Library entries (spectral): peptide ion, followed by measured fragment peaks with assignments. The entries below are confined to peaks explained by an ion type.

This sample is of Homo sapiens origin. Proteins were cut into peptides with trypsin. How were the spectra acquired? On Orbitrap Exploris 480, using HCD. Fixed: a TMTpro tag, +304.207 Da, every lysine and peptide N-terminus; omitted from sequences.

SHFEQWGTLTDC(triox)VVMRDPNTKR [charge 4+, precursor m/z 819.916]
#1 110.07 <300> [imm. H]
#2 120.08 <956> [imm. F]
#3 159.09 <383> [imm. W]
#4 175.12 <348> [y1]
#5 258.11 <65> [internal-EQ]
#6 265.16 <533> [b2++]
#7 272.14 <132> [internal-RD]
#8 305.21 <199> [cleaved tag]
#9 338.69 <288> [b3++]
#10 387.22 <140> [internal-VMR]
#11 392.25 <375> [b1]
#12 397.57 <69> [y7+++]
#13 403.18 <296> [internal-MRD]
#14 403.21 <575> [b4++]
#15 405.18 <67> [internal-FEQ]
#16 441.25 <144> [y8+++]
#17 460.29 <850> [y5++]
#18 467.24 <461> [b5++]
#19 474.27 <320> [y9+++]
#20 501.31 <228> [a2]
#21 502.24 <582> [internal-VMRD]
#22 507.29 <165> [y10+++]
#23 511.30 <105> [b2-H2O]
#24 517.80 <131> [y6++]
#25 529.30 <999> [b2]
#26 587.34 <89> [y7-NH3++]
#27 588.79 <189> [b7++]
#28 595.85 <256> [y7++]
#29 630.30 <93> [b8-H2O++]
#30 648.38 <112> [a3]
#31 652.86 <132> [y8-NH3++]
#32 661.37 <462> [y8++]
#33 676.37 <199> [b3]
#34 702.39 <277> [y9-NH3++]
#35 710.90 <675> [y9++]
#36 751.93 <79> [y10-NH3++]
#37 760.44 <325> [y10++]
#38 777.42 <71> [a4]
#39 805.42 <362> [b4]
#40 835.93 <158> [y11++]
#41 902.54 <105> [y5-NH3]
#42 905.48 <90> [a5]
#43 919.56 <651> [y5]
#44 933.47 <252> [b5]
#45 943.97 <72> [y13++]
#46 1034.59 <77> [y6]
Confidence: 90%

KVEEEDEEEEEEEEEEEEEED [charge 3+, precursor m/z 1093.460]
#1 245.08 <450> [y2-H2O]
#2 305.21 <211> [cleaved tag]
#3 369.26 <135> [b1++]
#4 370.12 <715> [internal-EEE-H2O]
#5 388.13 <510> [internal-EEE]
#6 547.84 <225> [b4++]
#7 612.36 <285> [b5++]
#8 669.87 <543> [b6++]
#9 734.40 <370> [b7++]
#10 737.52 <180> [b1]
#11 798.92 <895> [b8++]
#12 863.44 <729> [b9++]
#13 927.96 <999> [b10++]
#14 992.48 <371> [b11++]
#15 1057.00 <302> [b12++]
#16 1121.52 <288> [b13++]
Confidence: 99%

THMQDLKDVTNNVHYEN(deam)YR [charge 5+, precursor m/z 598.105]
#1 110.07 <999> [imm. H]
#2 112.09 <27> [imm. R-NH3]
#3 136.08 <127> [imm. Y]
#4 158.09 <41> [y1-NH3]
#5 175.12 <177> [y1]
#6 201.12 <31> [internal-VT]
#7 216.10 <33> [internal-TN]
#8 244.09 <25> [internal-QD]
#9 272.16 <138> [b2++]
#10 273.13 <35> [internal-HY-CO]
#11 301.13 <47> [internal-HY]
#12 305.21 <128> [cleaved tag]
#13 321.16 <49> [y2-NH3]
#14 337.68 <24> [b3++]
#15 338.18 <717> [y2]
#16 375.13 <24> [internal-MQD]
#17 378.27 <25> [a1]
#18 401.71 <32> [b4++]
#19 406.26 <216> [b1]
#20 441.69 <35> [y6++]
#21 453.21 <61> [y3]
#22 459.23 <123> [b5++]
#23 488.28 <38> [b7+++]
#24 515.33 <52> [a2]
#25 525.31 <27> [b2-H2O]
#26 526.62 <111> [b8+++]
#27 526.96 <126> [b8+++ 13C]
#28 543.32 <219> [b2]
#29 545.20 <40> [internal-HYEN(deam)]
#30 548.34 <51> [internal-KD]
#31 582.25 <47> [y4]
#32 661.42 <38> [internal-DLK]
#33 674.36 <35> [b3]
#34 745.31 <125> [y5]
#35 776.45 <39> [internal-DLKD]
#36 882.37 <119> [y6]
#37 917.45 <31> [b5]
Confidence: 99%